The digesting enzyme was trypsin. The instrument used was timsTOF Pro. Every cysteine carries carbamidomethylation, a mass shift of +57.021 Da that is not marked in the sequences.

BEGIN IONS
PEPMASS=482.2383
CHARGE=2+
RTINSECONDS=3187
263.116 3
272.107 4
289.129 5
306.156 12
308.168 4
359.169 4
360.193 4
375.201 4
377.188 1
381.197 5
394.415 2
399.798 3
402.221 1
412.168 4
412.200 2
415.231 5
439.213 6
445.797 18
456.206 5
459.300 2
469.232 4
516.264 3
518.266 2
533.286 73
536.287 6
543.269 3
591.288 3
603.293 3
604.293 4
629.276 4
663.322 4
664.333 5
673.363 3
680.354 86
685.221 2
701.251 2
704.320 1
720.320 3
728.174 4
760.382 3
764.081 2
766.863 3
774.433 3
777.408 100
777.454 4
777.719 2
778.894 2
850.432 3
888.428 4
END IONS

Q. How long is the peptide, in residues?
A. It has 8 residues.

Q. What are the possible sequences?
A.
- GEPFNLMR (0.99)

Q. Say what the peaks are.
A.
y2-NH3 289.129
y2 306.156
int PFN 359.169
int FNL 375.201
y3-NH3 402.221
y4-NH3 516.264
y4 533.286
int PFNLM 603.293
y5-NH3 663.322
y5 680.354
y6-NH3 760.382
y6 777.408
y7-H2O 888.428